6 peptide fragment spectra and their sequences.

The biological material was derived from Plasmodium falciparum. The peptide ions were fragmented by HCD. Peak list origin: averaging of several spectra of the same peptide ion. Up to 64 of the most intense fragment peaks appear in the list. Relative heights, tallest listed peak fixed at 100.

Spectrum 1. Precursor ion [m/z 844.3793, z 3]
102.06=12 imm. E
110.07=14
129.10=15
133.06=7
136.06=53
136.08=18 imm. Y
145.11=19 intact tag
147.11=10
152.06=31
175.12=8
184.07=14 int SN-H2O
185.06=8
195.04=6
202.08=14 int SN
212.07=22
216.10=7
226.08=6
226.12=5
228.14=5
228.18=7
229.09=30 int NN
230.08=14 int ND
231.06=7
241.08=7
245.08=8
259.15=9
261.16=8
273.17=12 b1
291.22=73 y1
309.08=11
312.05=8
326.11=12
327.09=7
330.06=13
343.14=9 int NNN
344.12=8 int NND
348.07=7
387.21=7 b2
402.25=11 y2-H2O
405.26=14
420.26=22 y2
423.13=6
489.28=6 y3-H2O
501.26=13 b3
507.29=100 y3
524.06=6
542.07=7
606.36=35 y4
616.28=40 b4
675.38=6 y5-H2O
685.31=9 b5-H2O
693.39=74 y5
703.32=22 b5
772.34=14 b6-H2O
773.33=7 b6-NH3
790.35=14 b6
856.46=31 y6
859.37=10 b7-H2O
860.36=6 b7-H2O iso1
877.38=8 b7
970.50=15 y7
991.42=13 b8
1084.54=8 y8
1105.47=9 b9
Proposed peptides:
#1 (itraq4)-QNNDSSSNNNNNNNYSVSEK(itraq4): very strong
Elemental formula: C93[13C]6H155N33[15N]2O43
Explained intensity: 68%

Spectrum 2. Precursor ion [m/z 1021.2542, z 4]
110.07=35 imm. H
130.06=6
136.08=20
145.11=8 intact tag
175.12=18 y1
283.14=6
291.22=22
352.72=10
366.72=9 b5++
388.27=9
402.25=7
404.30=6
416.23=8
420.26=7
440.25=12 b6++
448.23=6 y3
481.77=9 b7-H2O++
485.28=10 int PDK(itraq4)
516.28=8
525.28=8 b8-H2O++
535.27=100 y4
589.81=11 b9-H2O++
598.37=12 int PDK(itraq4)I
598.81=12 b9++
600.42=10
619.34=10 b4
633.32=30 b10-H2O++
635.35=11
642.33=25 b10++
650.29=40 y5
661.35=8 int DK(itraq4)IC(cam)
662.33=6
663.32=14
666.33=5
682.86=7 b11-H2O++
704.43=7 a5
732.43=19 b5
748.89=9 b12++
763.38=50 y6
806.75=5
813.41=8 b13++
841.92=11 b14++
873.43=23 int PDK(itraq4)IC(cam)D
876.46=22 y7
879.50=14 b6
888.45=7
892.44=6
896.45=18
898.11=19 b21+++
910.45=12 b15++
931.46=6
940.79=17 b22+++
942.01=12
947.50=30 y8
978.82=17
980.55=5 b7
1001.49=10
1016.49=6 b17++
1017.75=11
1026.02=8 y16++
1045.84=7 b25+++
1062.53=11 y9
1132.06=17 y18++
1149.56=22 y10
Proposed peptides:
#1 (itraq4)-RGNFLFTSESVNEGHPDK(itraq4)IC(cam)DQISDAILDSC(cam)LR: very strong
Elemental formula: C168[13C]6H277N49[15N]2O58S2
Explained intensity: 74%

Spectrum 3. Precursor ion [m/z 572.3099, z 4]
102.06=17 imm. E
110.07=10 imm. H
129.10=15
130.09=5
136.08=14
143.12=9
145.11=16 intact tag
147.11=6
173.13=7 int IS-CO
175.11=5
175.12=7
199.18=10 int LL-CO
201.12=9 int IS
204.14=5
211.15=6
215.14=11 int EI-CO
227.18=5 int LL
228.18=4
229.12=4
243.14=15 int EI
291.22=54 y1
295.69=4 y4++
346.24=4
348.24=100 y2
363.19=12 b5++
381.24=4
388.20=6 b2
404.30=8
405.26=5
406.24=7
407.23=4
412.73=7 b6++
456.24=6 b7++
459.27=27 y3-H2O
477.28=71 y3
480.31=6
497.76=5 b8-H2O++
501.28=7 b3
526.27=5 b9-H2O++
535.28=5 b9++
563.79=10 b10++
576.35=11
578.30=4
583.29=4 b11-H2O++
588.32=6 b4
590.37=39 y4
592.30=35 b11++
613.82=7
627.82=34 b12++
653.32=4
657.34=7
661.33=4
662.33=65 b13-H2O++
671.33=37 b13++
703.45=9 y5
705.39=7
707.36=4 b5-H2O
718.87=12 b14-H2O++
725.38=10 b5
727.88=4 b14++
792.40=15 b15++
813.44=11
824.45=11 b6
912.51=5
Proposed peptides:
#1 (itraq4)-NEISHVSTGGGASLELLEGK(itraq4): very strong
Elemental formula: C92[13C]6H164N26[15N]2O34
Explained intensity: 80%
Protein: Phosphoglycerate kinase (PGK, P27362)

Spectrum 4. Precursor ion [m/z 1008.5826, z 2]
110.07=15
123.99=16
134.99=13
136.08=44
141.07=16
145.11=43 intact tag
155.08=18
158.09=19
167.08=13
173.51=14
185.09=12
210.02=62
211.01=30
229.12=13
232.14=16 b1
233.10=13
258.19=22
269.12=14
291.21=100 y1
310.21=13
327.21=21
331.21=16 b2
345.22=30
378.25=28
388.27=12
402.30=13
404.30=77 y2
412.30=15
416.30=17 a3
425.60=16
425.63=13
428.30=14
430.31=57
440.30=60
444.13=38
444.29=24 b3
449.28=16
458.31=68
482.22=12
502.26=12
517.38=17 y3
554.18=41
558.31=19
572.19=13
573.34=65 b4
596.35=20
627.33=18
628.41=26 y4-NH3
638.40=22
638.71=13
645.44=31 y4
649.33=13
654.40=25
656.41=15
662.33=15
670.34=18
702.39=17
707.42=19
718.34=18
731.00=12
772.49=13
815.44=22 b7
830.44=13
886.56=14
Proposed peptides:
#1 (itraq4)-SVIEQGGIQTVDQLIK(itraq4): very strong
Elemental formula: C83[13C]6H154N22[15N]2O28
Explained intensity: 29%

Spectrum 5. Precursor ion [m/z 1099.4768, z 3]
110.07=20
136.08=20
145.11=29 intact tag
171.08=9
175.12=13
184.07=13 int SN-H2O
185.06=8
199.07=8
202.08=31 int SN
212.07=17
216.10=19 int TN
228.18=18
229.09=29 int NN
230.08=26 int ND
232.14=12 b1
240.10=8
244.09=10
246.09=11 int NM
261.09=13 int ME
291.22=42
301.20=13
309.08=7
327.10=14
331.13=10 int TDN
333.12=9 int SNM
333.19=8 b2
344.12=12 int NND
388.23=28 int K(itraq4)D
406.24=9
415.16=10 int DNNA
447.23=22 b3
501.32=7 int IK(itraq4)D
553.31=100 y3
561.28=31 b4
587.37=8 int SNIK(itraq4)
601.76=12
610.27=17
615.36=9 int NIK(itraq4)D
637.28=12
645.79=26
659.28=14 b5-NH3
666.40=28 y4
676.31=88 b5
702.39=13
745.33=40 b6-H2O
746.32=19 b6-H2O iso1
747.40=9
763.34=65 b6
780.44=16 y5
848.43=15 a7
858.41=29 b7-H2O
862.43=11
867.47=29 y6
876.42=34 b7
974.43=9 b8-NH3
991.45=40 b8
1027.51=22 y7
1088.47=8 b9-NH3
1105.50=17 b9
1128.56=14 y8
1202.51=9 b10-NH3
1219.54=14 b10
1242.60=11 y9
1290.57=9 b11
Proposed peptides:
#1 (itraq4)-STNNDSIDNNASNMESTDNTC(cam)SNIK(itraq4)DF: very strong
Elemental formula: C124[13C]6H206N38[15N]2O56S2
Explained intensity: 75%

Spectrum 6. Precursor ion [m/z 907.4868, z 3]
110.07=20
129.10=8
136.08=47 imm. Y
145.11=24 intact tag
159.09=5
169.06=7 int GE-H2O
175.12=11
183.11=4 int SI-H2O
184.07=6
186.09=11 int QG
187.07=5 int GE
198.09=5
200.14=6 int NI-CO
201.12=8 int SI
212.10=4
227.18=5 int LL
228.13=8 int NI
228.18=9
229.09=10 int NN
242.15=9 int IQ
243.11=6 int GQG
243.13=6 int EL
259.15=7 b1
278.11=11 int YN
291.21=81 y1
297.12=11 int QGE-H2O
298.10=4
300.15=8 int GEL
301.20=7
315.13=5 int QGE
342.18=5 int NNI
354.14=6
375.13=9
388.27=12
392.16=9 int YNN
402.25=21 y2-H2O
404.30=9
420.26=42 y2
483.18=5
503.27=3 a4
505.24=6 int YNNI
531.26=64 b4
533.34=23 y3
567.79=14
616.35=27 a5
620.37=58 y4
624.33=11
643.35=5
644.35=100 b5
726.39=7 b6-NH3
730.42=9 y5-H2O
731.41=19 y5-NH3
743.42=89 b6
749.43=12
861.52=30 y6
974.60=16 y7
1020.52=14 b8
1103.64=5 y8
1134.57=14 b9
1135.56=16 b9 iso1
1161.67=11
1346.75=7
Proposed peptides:
#1 (itraq4)-NTGNIVYNNIQGQGELLQSIEK(itraq4): very strong
Elemental formula: C112[13C]6H194N32[15N]2O39
Explained intensity: 83%